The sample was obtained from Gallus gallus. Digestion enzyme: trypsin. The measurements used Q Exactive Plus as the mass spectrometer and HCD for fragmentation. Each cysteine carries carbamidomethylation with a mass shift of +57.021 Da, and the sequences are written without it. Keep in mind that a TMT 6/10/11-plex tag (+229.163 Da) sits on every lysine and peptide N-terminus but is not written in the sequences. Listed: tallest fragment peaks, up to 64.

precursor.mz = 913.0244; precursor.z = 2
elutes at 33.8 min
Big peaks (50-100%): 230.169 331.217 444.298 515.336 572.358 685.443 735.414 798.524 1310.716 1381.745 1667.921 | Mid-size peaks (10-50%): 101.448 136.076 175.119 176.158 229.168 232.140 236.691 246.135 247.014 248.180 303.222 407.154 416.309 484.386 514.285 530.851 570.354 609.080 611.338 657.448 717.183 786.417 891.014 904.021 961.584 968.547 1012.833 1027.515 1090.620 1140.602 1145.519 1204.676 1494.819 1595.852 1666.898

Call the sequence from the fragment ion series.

Charge 2+ and m/z 913.0244 put the neutral mass of the precursor at 1824.034 Da.

y ladder, starting at 19.018 for water plus a proton, read from the C-terminus:
y1 175.119: +156.101 = R
y2 232.140: +57.021 = G
y? 735.414: +503.274 = residues not identified by this step
y? 1027.515: +292.101 = a gap (could be E + Y, in either order)
y? 1140.602: +113.087 = L/I
y? 1310.716: +170.114 = a gap (could be A + V, or G + L/I, in either order)
y? 1381.745: +71.029 = A
y? 1494.819: +113.074 = L/I
Whole peptide (MH+) minus the last y ion: 330.22 = T with the terminal +229.16

We read the b series from the N-terminus, starting from a proton (1.007):
b1 331.217: +330.210 = T with the terminal +229.16
b2 444.298: +113.081 = L/I
b3 515.336: +71.038 = A
b4 572.358: +57.022 = G
b5 685.443: +113.085 = L/I
b6 798.524: +113.081 = L/I
b7 961.584: +163.060 = Y
b8 1090.620: +129.036 = E
b9 1204.676: +114.056 = N

b 1204.676 plus y 232.140 differs from the neutral mass plus two protons by 389.23 = residues not identified by this step

These steps get as far as TLAGLLYEN[gap 389.23]GR, leaving the gaps open. Read L as L or I.

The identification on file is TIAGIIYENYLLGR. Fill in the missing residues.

389.23 Da is YLL, whose residues add up to 389.231.
The whole peptide comes to 1824.035 Da, against 1824.034 measured.

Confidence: 99%
Fragment annotation: [(136.076, "Imm-Y"), (175.119, "y1"), (230.169, "whole tag"), (232.140, "y2"), (303.222, "a1"), (331.217, "b1"), (407.154, "internal YEN"), (416.309, "a2"), (444.298, "b2"), (515.336, "b3"), (572.358, "b4"), (657.448, "a5"), (685.443, "b5"), (735.414, "y6"), (798.524, "b6"), (904.021, "parent-18^2+"), (961.584, "b7"), (1027.515, "y8"), (1090.620, "b8"), (1140.602, "y9"), (1204.676, "b9"), (1310.716, "y11"), (1381.745, "y12"), (1494.819, "y13")]